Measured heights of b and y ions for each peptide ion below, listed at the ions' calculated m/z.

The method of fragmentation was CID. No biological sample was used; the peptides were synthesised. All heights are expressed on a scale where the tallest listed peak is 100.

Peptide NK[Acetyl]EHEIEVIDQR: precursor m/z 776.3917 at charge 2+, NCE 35
285.156/10 "b2"
303.178/67 "y2"
380.203/2 "y6 2+"
397.196/3 "b6 2+"
414.198/13 "b3"
418.204/10 "y3"
436.745/2 "y7 2+"
461.717/2 "b7 2+"
501.267/5 "y8 2+"
511.251/6 "b8 2+"
531.289/12 "y4"
551.257/13 "b4"
567.793/1 "b9 2+"
569.796/2 "y9 2+"
625.307/9 "b10 2+"
630.357/34 "y5"
634.318/6 "y10 2+"
680.300/29 "b5"
689.336/4 "b11 2+"
719.370/23 "y11 2+"
759.400/66 "y6"
793.384/25 "b6"
872.484/22 "y7"
922.427/20 "b7"
1001.526/27 "y8"
1021.495/21 "b8"
1134.579/18 "b9"
1138.585/35 "y9"
1249.606/100 "b10"
1267.628/23 "y10"
1377.664/4 "b11"

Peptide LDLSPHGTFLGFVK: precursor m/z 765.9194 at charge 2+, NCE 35
229.118/2 "b2"
246.181/2 "y2"
342.202/3 "b3"
393.250/3 "y3"
411.211/6 "b8 2+"
429.234/7 "b4"
450.271/8 "y4"
503.279/36 "y9 2+"
526.287/2 "b5"
551.806/58 "y10 2+"
563.355/5 "y5"
595.322/15 "y11 2+"
643.332/38 "b12 2+"
651.864/97 "y12 2+"
663.346/11 "b6"
692.867/2 "b13 2+"
709.377/12 "y13 2+"
710.424/8 "y6"
720.367/3 "b7"
811.471/8 "y7"
821.415/4 "b8"
868.493/43 "y8"
968.484/4 "b9"
1005.552/20 "y9"
1081.568/9 "b10"
1102.604/100 "y10"
1138.589/5 "b11"
1189.636/11 "y11"
1285.658/16 "b12"
1302.720/2 "y12"
1384.726/15 "b13"

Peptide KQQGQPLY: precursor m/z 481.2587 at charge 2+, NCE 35
182.081/21 "y1"
221.624/3 "b4 2+"
257.161/9 "b2"
295.165/1 "y2"
334.180/7 "b6 2+"
385.219/9 "b3"
390.722/41 "b7 2+"
392.218/100 "y3"
442.241/3 "b4"
520.277/2 "y4"
570.299/86 "b5"
577.298/5 "y5"
667.352/1 "b6"
705.357/6 "y6"
780.436/55 "b7"
833.415/8 "y7"

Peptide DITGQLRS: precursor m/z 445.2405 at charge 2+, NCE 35
229.118/32 "b2"
262.151/6 "y2"
330.166/13 "b3"
331.185/22 "y6 2+"
375.235/11 "y3"
387.187/2 "b4"
387.727/2 "y7 2+"
392.719/42 "b7 2+"
503.294/4 "y4"
515.246/5 "b5"
560.315/23 "y5"
628.330/5 "b6"
661.363/100 "y6"
784.431/9 "b7"

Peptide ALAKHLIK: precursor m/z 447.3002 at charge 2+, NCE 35
147.113/19 "y1"
185.128/23 "b2"
256.166/6 "b3"
260.197/14 "y2"
261.163/2 "b5 2+"
317.705/3 "b6 2+"
319.721/2 "y5 2+"
355.240/59 "y6 2+"
373.281/10 "y3"
374.247/10 "b7 2+"
384.261/8 "b4"
411.782/31 "y7 2+"
510.340/49 "y4"
521.319/3 "b5"
634.404/31 "b6"
638.435/21 "y5"
709.472/78 "y6"
747.488/100 "b7"

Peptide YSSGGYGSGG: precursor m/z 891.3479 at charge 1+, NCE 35
251.103/1 "b2"
277.114/3 "y4"
440.178/39 "y5"
452.178/15 "b5"
497.199/20 "y6"
554.221/61 "y7"
615.241/77 "b6"
641.253/100 "y8"
672.262/25 "b7"
728.285/14 "y9"
759.294/44 "b8"
816.316/25 "b9"

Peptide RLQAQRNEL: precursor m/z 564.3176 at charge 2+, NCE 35
270.192/11 "b2"
365.696/3 "y6 2+"
377.228/41 "b6 2+"
398.251/27 "b3"
434.249/38 "b7 2+"
469.288/19 "b4"
486.267/8 "y8 2+"
498.770/100 "b8 2+"
531.289/5 "y4"
597.347/24 "b5"
659.347/3 "y5"
730.384/14 "y6"
753.448/5 "b6"
858.443/19 "y7"
971.527/16 "y8"

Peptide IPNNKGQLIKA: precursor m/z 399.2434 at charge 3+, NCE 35
211.144/2 "b2"
218.150/1 "y2"
436.272/2 "y8 2+"
444.318/1 "y4"
493.293/16 "y9 2+"
541.819/100 "y10 2+"
553.838/2 "b10 2+"
865.489/1 "b8"

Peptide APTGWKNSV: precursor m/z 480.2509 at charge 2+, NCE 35
169.097/10 "b2"
205.118/7 "y2"
270.145/10 "b3"
319.161/3 "y3"
327.166/6 "b4"
345.682/3 "y6 2+"
378.195/21 "b7 2+"
396.206/28 "y7 2+"
421.711/22 "b8 2+"
444.732/100 "y8 2+"
447.256/19 "y4"
513.246/15 "b5"
633.336/18 "y5"
641.341/7 "b6"
690.357/33 "y6"
755.383/7 "b7"
791.405/43 "y7"
842.416/11 "b8"

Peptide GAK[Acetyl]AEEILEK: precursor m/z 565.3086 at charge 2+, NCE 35
276.155/7 "y2"
299.171/56 "b3"
370.208/14 "b4"
371.193/2 "b7 2+"
389.239/15 "y3"
492.256/2 "b9 2+"
499.251/6 "b5"
501.279/100 "y8 2+"
536.798/3 "y9 2+"
628.294/4 "b6"
631.366/14 "y5"
741.378/10 "b7"
760.409/41 "y6"
831.446/90 "y7"
854.462/13 "b8"
983.504/14 "b9"
1001.551/6 "y8"

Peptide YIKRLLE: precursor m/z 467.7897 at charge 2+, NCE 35
148.060/7 "y1"
261.145/6 "y2"
277.155/16 "b2"
329.716/14 "y5 2+"
337.721/1 "b5 2+"
386.258/13 "y6 2+"
394.263/30 "b6 2+"
530.330/18 "y4"
561.351/6 "b4"
658.425/100 "y5"
674.435/7 "b5"
771.509/6 "y6"
787.519/13 "b6"

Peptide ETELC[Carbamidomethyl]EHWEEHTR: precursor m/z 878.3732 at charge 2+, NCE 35
276.167/5 "y2"
360.140/5 "b3"
413.226/32 "y3"
473.224/2 "b4"
497.728/8 "y7 2+"
542.268/50 "y4"
543.221/8 "b8 2+"
562.249/5 "y8 2+"
607.743/5 "b9 2+"
633.255/8 "b5"
642.265/27 "y9 2+"
671.311/60 "y5"
672.264/15 "b10 2+"
698.807/83 "y10 2+"
762.297/12 "b6"
763.328/32 "y11 2+"
791.317/2 "b12 2+"
813.852/35 "y12 2+"
857.390/100 "y6"
899.356/27 "b7"
994.449/95 "y7"
1085.436/35 "b8"
1123.492/50 "y8"
1214.478/30 "b9"
1283.522/43 "y9"
1343.521/18 "b10"
1396.606/8 "y10"
1480.580/8 "b11"
1525.649/2 "y11"
1581.627/5 "b12"

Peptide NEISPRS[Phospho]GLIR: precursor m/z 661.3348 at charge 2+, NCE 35
244.093/17 "b2"
288.203/17 "y2"
313.157/4 "y5 2+"
349.185/2 "b6 2+"
357.177/18 "b3"
391.208/14 "y6 2+"
401.287/15 "y3"
439.734/24 "y7 2+"
444.209/18 "b4"
458.309/54 "y4"
461.195/7 "b8 2+"
483.250/78 "y8 2+"
517.737/5 "b9 2+"
539.792/100 "y9 2+"
541.262/18 "b5"
574.279/10 "b10 2+"
604.313/76 "y10 2+"
625.307/36 "y5"
697.363/13 "b6"
781.408/6 "y6"
864.361/10 "b7"
878.461/50 "y7"
921.383/1 "b8"
965.493/41 "y8"
1034.467/14 "b9"
1078.577/11 "y9"
1147.551/21 "b10"